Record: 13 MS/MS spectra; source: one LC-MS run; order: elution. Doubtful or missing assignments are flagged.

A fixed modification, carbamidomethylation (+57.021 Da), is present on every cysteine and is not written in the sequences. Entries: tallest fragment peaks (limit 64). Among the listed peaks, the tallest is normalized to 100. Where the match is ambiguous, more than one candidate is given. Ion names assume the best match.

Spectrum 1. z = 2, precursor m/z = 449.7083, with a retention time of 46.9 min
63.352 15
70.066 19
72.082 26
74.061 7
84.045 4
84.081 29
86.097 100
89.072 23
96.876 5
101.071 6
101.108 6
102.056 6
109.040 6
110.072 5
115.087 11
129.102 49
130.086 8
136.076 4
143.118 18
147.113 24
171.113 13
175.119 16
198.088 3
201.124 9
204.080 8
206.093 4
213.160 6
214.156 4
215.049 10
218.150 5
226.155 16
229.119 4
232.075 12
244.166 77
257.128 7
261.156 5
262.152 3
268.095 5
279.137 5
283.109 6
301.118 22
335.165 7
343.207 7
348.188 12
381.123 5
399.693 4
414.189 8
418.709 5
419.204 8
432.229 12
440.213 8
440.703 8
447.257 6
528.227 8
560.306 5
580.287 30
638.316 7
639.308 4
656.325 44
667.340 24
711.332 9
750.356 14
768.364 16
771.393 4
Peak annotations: {"147.11": "y1 +K", "261.16": "y2 +N", "348.19": "y3 +S", "447.26": "y4 +V", "667.34": "y6 +GY", "414.19": "y7++ +C", "232.08": "b2 +AC", "129.10": "y1-H2O", "130.09": "y1-NH3", "204.08": "a2", "440.70": "prec-H2O++", "72.08": "imm V", "84.08": "imm K-NH3", "101.11": "imm K", "136.08": "imm Y"}
Peptide: ACGYVSNK [0.99]
Modified residues: only the fixed ones; Explained intensity: 26%; Residues the ladder does not order: G3-Y4

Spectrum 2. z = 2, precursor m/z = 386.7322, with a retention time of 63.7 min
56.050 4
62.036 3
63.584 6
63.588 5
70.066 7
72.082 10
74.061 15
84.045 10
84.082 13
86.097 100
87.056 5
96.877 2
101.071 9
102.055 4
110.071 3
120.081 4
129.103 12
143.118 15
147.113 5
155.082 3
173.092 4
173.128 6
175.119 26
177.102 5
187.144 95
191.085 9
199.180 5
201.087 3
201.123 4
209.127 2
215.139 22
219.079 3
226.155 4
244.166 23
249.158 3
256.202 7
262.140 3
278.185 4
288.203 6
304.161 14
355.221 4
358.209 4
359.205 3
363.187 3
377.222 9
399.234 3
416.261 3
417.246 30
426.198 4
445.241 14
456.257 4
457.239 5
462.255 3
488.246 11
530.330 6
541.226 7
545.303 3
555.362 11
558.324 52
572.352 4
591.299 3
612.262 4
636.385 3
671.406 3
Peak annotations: {"147.11": "y1 +K", "244.17": "y2 +P", "358.21": "y3 +N", "445.24": "y4 +S", "558.32": "y5 +L", "671.41": "y6 +L", "215.14": "b2 +TL", "129.10": "y1-H2O", "226.16": "y2-H2O", "74.06": "a1", "187.14": "a2", "173.13": "internal LS-CO", "201.12": "internal LS", "70.07": "imm P", "84.08": "imm K-NH3", "86.10": "imm L/I", "87.06": "imm N"}
Peptide: TLLSNPK [0.99]
Modified residues: none; Explained intensity: 57%; Residues the ladder does not order: none

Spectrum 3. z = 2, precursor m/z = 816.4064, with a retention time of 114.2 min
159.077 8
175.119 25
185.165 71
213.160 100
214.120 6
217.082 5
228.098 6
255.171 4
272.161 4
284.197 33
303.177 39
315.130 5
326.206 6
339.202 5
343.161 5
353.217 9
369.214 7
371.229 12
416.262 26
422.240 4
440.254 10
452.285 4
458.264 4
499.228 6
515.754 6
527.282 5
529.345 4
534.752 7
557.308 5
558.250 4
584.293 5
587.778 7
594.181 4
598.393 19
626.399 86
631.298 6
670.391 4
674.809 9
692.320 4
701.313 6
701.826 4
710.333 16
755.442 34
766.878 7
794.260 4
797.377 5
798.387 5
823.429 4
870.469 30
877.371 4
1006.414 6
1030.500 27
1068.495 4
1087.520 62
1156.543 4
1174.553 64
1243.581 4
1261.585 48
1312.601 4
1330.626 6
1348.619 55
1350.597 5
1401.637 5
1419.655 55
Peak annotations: {"175.12": "y1 +R", "303.18": "y2 +Q", "416.26": "y3 +L", "529.35": "y4 +L", "626.40": "y5 +P", "755.44": "y6 +E", "870.47": "y7 +D", "1030.50": "y8 +C", "515.75": "y8++", "1087.52": "y9 +G", "1174.55": "y10 +S", "587.78": "y10++", "1261.59": "y11 +S", "631.30": "y11++", "1348.62": "y12 +S", "674.81": "y12++", "1419.66": "y13 +A", "710.33": "y13++", "766.88": "y14++ +L", "213.16": "b2 +VL", "284.20": "b3 +A", "371.23": "b4 +S", "458.26": "b5 +S", "877.37": "b9", "1006.41": "b10 +E", "1156.54": "y10-H2O", "1243.58": "y11-H2O", "1401.64": "y13-H2O", "353.22": "b4-H2O", "440.25": "b5-H2O", "527.28": "b6-H2O", "185.17": "a2", "159.08": "internal AS", "272.16": "internal LAS", "452.29": "internal PLLQ"}
Peptide: VLASSSGCDEPLLQR [0.99]
Modified residues: only the fixed ones; Explained intensity: 85%; Residues the ladder does not order: none

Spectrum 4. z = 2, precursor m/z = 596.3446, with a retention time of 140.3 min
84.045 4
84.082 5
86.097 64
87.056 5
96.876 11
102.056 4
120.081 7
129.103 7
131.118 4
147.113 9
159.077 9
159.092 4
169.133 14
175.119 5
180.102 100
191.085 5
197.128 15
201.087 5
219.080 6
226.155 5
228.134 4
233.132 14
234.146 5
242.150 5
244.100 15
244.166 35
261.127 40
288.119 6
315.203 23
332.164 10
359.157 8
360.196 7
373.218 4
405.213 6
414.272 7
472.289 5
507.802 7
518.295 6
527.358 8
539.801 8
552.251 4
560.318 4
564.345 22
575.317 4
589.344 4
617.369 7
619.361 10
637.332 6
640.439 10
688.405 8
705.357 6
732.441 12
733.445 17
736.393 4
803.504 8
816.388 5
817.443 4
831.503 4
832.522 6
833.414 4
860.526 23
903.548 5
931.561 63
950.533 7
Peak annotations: {"147.11": "y1 +K", "244.17": "y2 +P", "315.20": "y3 +A", "414.27": "y4 +V", "527.36": "y5 +L", "640.44": "y6 +I", "803.50": "y7 +Y", "860.53": "y8 +G", "931.56": "y9 +A", "539.80": "y10++ +M[Oxidation]", "261.13": "b2 +LM[Oxidation]", "332.16": "b3 +A", "552.25": "b5 +GY", "129.10": "y1-H2O", "226.16": "y2-H2O", "507.80": "y10-CH4SO++", "197.13": "b2-CH4SO", "233.13": "a2", "564.35": "prec-CH4SO++", "191.09": "internal M[Oxidation]A-CO", "219.08": "internal M[Oxidation]A", "405.21": "internal AGYI", "84.08": "imm K-NH3", "86.10": "imm L/I"}
Peptide: LM[Oxidation]AGYILVAPK [0.99]
Modified residues: oxidation on M2; Explained intensity: 53%; Residues the ladder does not order: none
Further peaks fit a co-eluting peptide: TGEAVLFVTPR (2+), giving b2 159.08, y1 175.12, b3 288.12, b4 359.16, y3 373.22, y4 472.29, y5 619.36, y6 732.44, b8 817.44

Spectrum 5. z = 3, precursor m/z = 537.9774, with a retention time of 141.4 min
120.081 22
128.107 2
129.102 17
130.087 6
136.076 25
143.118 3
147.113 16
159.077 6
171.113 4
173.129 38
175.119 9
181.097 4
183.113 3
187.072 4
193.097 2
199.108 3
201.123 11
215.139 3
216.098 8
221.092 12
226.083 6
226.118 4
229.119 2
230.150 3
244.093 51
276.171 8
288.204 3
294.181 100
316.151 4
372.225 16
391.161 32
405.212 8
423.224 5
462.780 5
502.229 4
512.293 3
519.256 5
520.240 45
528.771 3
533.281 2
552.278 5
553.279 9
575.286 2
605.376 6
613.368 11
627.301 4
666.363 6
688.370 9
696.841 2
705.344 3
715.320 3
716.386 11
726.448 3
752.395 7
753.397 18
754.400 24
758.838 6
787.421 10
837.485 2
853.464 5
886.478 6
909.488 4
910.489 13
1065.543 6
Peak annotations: {"147.11": "y1 +K", "372.23": "y3 +PQ", "613.37": "y6 +GAI", "726.45": "y7 +L", "462.78": "y9++ +PT", "575.29": "b5", "688.37": "b6 +L", "886.48": "b8 +PT", "129.10": "y1-H2O", "130.09": "y1-NH3"}
Peptide: M[Oxidation]KLEGLPTLGAIPQK [0.90]
Modified residues: oxidation on M1; Explained intensity: 13%; Residues the ladder does not order: M1-G5, P7-T8, G10-I12, P13-Q14

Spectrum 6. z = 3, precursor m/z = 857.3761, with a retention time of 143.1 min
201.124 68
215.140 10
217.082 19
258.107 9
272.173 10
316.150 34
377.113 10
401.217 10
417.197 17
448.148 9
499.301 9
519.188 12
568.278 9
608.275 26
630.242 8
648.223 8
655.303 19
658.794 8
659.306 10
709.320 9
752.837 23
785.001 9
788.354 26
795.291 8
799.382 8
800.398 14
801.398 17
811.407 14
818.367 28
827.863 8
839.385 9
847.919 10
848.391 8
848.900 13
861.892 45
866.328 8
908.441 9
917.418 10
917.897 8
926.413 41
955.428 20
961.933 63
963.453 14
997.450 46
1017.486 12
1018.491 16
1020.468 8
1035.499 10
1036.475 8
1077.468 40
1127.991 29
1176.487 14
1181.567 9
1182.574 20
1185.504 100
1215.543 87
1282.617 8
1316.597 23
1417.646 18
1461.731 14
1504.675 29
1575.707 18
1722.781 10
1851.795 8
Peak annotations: {"568.28": "y4", "655.30": "y5 +S", "818.37": "y6 +Y", "955.43": "y7 +H", "1215.54": "y9 +PY", "608.28": "y9++", "1316.60": "y10 +T", "658.79": "y10++", "1417.65": "y11 +T", "709.32": "y11++", "1504.68": "y12 +S", "752.84": "y12++", "1575.71": "y13 +A", "788.35": "y13++", "1722.78": "y14 +F", "861.89": "y14++", "926.41": "y15++ +E", "961.93": "y16++ +A", "997.45": "y17++ +A", "1077.47": "y18++ +C", "1127.99": "y19++ +T", "1185.50": "y20++ +D", "201.12": "b2 +TV", "316.15": "b3 +D", "417.20": "b4 +T", "917.42": "y15-H2O++", "917.90": "y15-NH3++", "1176.49": "y20-H2O++", "217.08": "internal DT", "377.11": "internal DTC", "448.15": "internal DTCA"}
Peptide: TVDTCAAEFASTTPYHYSTYER [0.99]
Modified residues: only the fixed ones; Explained intensity: 72%; Residues the ladder does not order: T1-V2, P14-Y15, T19-R22

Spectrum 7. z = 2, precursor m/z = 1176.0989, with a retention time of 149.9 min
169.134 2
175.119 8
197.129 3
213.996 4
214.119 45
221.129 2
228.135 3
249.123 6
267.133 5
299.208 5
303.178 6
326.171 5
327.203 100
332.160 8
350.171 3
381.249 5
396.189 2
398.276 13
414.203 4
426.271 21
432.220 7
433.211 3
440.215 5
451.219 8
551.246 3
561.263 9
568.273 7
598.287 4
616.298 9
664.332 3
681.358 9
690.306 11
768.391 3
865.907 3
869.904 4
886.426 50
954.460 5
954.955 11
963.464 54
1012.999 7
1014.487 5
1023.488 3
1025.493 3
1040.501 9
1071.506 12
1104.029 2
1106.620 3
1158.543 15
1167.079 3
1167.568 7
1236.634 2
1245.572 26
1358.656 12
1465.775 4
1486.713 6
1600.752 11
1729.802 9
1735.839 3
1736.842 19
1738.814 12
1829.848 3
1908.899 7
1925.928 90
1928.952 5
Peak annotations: {"175.12": "y1 +R", "303.18": "y2 +Q", "432.22": "y3 +E", "561.26": "y4 +E", "690.31": "y5 +E", "886.43": "y7 +PV", "1014.49": "y8 +Q", "1071.51": "y9 +G", "1158.54": "y10 +S", "1245.57": "y11 +S", "1358.66": "y12 +L", "1486.71": "y13 +Q", "1600.75": "y14 +N", "1729.80": "y15 +E", "1925.93": "y17 +PV", "963.46": "y17++", "1013.00": "y18++ +V", "214.12": "b2 +VN", "327.20": "b3 +L", "426.27": "b4 +V", "1106.62": "b10", "1465.78": "b14", "1908.90": "y17-NH3", "954.46": "y17-H2O++", "954.96": "y17-NH3++", "299.21": "a3", "398.28": "a4", "169.13": "internal VP-CO", "197.13": "internal VP", "228.14": "internal NL", "326.17": "internal PVE", "440.22": "internal PVEN", "568.27": "internal PVENQ", "681.36": "internal PVENQL"}
Peptide: VNLVPVENQLSSGQPVEEEQR [0.99]
Modified residues: none; Explained intensity: 80%; Residues the ladder does not order: V1-N2, P5-V6, P15-V16

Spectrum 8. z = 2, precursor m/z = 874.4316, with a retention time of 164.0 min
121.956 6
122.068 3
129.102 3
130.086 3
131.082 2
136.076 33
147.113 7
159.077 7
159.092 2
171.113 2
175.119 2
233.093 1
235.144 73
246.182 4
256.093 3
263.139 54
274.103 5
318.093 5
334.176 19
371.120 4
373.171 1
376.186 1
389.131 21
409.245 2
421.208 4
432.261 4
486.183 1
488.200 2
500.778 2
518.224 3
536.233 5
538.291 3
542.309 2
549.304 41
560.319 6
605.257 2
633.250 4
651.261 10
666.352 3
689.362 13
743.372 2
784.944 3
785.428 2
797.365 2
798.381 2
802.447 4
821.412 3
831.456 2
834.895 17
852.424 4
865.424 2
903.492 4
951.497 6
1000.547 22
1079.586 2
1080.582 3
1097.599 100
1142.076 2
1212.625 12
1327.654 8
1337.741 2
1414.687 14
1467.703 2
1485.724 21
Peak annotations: {"147.11": "y1 +K", "246.18": "y2 +V", "432.26": "y3 +W", "560.32": "y4 +Q", "689.36": "y5 +E", "802.45": "y6 +I", "903.49": "y7 +T", "1000.55": "y8 +P", "500.78": "y8++", "1097.60": "y9 +P", "549.30": "y9++", "1212.63": "y10 +D", "1327.65": "y11 +D", "1414.69": "y12 +S", "1485.72": "y13 +A", "743.37": "y13++", "263.14": "b2 +YV", "334.18": "b3 +A", "421.21": "b4 +S", "536.23": "b5 +D", "651.26": "b6 +D", "129.10": "y1-H2O", "130.09": "y1-NH3", "542.31": "y4-H2O", "1079.59": "y9-H2O", "1080.58": "y9-NH3", "1467.70": "y13-H2O", "518.22": "b5-H2O", "633.25": "b6-H2O", "235.14": "a2", "865.42": "prec-H2O++", "131.08": "internal AS-CO", "159.08": "internal AS", "171.11": "internal VA", "256.09": "internal ASD-H2O", "274.10": "internal ASD", "318.09": "internal SDD", "373.17": "internal VASD", "389.13": "internal ASDD", "409.25": "internal PPTI", "538.29": "internal PPTIE", "136.08": "imm Y", "159.09": "imm W"}
Peptide: YVASDDPPTIEQWVK [0.99]
Modified residues: none; Explained intensity: 89%; Residues the ladder does not order: Y1-V2

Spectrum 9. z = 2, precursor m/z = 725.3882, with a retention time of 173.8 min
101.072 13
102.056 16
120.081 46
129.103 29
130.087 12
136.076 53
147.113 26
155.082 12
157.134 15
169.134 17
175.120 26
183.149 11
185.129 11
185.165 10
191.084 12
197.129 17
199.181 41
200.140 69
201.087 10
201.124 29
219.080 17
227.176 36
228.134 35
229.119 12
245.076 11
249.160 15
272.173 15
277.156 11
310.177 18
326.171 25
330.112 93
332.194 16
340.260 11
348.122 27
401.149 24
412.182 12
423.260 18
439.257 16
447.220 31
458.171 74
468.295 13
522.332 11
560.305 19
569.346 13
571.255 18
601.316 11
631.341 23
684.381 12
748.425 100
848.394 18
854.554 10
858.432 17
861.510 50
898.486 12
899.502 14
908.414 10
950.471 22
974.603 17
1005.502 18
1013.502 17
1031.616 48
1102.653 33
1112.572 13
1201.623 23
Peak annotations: {"147.11": "y1 +K", "310.18": "y2 +Y", "423.26": "y3 +L", "522.33": "y4 +V", "748.43": "y6 +PE", "861.51": "y7 +L", "974.60": "y8 +L", "1031.62": "y9 +G", "1102.65": "y10 +A", "201.09": "b2 +EA", "348.12": "b3 +M[Oxidation]", "129.10": "y1-H2O", "130.09": "y1-NH3", "330.11": "b3-H2O", "401.15": "b4-H2O", "412.18": "b5-CH4SO", "458.17": "b5-H2O", "571.26": "b6-H2O", "102.06": "a1", "191.08": "internal AM[Oxidation]-CO", "199.18": "internal LL-CO", "201.12": "internal EV-CO", "219.08": "internal AM[Oxidation]", "227.18": "internal LL", "229.12": "internal EV", "249.16": "internal LY-CO", "277.16": "internal LY", "326.17": "internal PEV", "439.26": "internal LPEV", "136.08": "imm Y"}
Peptide: EAM[Oxidation]AGLLPEVLYK [0.99]
Modified residues: oxidation on M3; Explained intensity: 59%; Residues the ladder does not order: E1-A2, P8-E9

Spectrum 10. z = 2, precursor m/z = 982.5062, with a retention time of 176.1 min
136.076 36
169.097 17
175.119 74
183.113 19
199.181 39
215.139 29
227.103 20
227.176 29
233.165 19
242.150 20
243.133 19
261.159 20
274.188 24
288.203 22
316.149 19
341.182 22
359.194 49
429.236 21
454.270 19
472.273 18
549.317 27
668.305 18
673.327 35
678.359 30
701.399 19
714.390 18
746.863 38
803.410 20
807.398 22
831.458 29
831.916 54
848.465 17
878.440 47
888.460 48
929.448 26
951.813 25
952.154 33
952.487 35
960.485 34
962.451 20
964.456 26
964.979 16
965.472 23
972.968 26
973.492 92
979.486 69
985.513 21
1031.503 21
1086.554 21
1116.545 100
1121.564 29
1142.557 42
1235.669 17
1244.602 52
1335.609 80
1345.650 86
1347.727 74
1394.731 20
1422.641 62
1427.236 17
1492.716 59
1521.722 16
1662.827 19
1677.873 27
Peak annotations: {"175.12": "y1 +R", "288.20": "y2 +I", "549.32": "y4 +FN", "678.36": "y5 +E", "807.40": "y6 +E", "878.44": "y7 +A", "979.49": "y8 +T", "1116.55": "y9 +H", "1244.60": "y10 +Q", "1345.65": "y11 +T", "673.33": "y11++", "1492.72": "y12 +F", "746.86": "y12++", "803.41": "y13++ +L", "1662.83": "y14 +G", "831.92": "y14++", "888.46": "y15++ +I", "359.19": "b4", "472.27": "b5 +L", "985.51": "b9", "1086.55": "b10 +T", "962.45": "y8-NH3", "341.18": "b4-H2O", "454.27": "b5-H2O", "973.49": "prec-H2O++", "215.14": "internal TI", "233.17": "internal LF-CO", "261.16": "internal LF"}
Peptide: STIGLFTQHTAEEFNIR [0.90]
Modified residues: none; Explained intensity: 53%; Residues the ladder does not order: S1-T2, F14-N15

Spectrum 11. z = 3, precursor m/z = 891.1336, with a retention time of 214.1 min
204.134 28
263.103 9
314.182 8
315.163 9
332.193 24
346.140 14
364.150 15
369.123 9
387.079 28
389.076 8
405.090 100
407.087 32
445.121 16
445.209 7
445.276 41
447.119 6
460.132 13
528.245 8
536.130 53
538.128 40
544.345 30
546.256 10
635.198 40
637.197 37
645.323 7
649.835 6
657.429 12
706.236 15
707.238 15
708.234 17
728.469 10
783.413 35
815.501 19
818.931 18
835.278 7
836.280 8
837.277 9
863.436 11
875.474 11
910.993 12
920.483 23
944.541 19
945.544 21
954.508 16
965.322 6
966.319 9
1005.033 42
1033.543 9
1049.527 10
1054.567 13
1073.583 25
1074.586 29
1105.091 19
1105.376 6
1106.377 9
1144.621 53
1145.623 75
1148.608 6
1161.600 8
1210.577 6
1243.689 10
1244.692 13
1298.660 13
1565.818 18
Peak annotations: {"863.44": "y8", "1033.54": "y10 +AV", "1161.60": "y11 +Q", "1298.66": "y12 +H", "649.84": "y12++", "1565.82": "y15 +PAV", "783.41": "y15++", "818.93": "y16++ +A", "875.47": "y17++ +L", "910.99": "y18++ +A", "954.51": "y19++ +S", "1005.03": "y20++ +T", "1054.57": "y21++ +V", "1105.09": "y22++ +T", "263.10": "b2 +FD", "364.15": "b3 +T", "1145.62": "y23-H2O++", "346.14": "b3-H2O", "445.21": "b4-H2O", "546.26": "b5-H2O", "645.32": "b6-H2O"}
Peptide: FDTVTVTSALAPAVHQAVGEAGFNLR [0.99]
Modified residues: none; Explained intensity: 29%; Residues the ladder does not order: F1-D2, P12-V14, A17-V18, G19-R26

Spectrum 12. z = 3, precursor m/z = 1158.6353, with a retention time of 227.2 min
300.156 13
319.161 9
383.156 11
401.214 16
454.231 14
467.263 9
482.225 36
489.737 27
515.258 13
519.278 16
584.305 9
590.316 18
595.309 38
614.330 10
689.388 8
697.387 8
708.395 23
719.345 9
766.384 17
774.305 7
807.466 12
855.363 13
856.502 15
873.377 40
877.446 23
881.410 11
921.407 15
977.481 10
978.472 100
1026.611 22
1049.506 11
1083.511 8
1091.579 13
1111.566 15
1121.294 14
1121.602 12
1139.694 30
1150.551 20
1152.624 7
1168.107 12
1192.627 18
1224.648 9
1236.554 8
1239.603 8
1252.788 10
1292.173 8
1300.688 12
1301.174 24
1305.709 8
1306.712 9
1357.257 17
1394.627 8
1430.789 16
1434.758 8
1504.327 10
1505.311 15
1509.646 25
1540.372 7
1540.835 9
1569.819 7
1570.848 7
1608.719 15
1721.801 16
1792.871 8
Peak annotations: {"856.50": "y9", "1026.61": "y11 +GI", "1139.69": "y12 +I", "1252.79": "y13 +I", "1357.26": "y29++", "1430.79": "y30++ +F", "1504.33": "y31++ +F", "467.26": "b5", "614.33": "b6 +F", "1111.57": "b23++", "1168.11": "b24++ +I", "1224.65": "b25++ +I", "1300.69": "b27-H2O++", "1570.85": "b33-NH3++", "1152.62": "prec-H2O+++"}
Peptide: LPNAAFFGGMGHAALLGTTSLGHIIGIGAIQGLAAR [0.60]; alternatively none of these [0.40]

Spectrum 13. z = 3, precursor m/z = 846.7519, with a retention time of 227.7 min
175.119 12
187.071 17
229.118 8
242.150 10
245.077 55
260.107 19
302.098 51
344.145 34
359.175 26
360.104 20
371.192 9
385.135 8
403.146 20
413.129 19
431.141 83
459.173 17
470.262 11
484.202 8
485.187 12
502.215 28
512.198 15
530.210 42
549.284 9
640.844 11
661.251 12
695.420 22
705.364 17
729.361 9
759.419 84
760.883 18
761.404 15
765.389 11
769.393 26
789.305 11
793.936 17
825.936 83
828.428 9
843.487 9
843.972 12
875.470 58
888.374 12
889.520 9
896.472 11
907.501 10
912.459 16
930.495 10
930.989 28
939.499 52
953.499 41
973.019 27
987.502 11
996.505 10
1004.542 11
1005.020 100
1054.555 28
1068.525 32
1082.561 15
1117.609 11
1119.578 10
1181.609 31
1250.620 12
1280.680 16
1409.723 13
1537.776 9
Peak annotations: {"175.12": "y1 +R", "549.28": "y4 +M[Oxidation]LN", "759.42": "y6 +PI", "896.47": "y7 +H", "953.50": "y8 +G", "1068.53": "y9 +D", "1181.61": "y10 +I", "1280.68": "y11 +V", "640.84": "y11++", "1409.72": "y12 +E", "705.36": "y12++", "1537.78": "y13 +Q", "769.39": "y13++", "825.94": "y14++ +L", "875.47": "y15++ +V", "939.50": "y16++ +Q", "1005.02": "y17++ +M", "1054.56": "y18++ +V", "187.07": "b2 +AD", "302.10": "b3 +D", "431.14": "b4 +E", "530.21": "b5 +V", "661.25": "b6 +M", "789.31": "b7 +Q", "888.37": "b8 +V", "695.42": "y6-CH4SO", "1117.61": "y10-CH4SO", "760.88": "y13-NH3++", "793.94": "y14-CH4SO++", "907.50": "y16-CH4SO++", "930.50": "y16-H2O++", "930.99": "y16-NH3++", "973.02": "y17-CH4SO++", "996.51": "y17-NH3++", "413.13": "b4-H2O", "512.20": "b5-H2O", "403.15": "a4", "502.22": "a5", "229.12": "internal EV", "242.15": "internal LQ", "245.08": "internal DE", "260.11": "internal MQ", "344.15": "internal DEV", "359.18": "internal VMQ", "360.10": "internal DDE", "371.19": "internal LQE", "459.17": "internal DDEV", "470.26": "internal VLQE"}
Peptide: ADDEVMQVLQEVIDGHPIM[Oxidation]LNR [0.99]
Modified residues: oxidation on M19; Explained intensity: 88%; Residues the ladder does not order: A1-D2, P17-I18, M19-N21

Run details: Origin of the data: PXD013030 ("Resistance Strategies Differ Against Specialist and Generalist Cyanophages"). Proteins were proteolysed with trypsin. MS/MS on Q Exactive, fragmentation by HCD.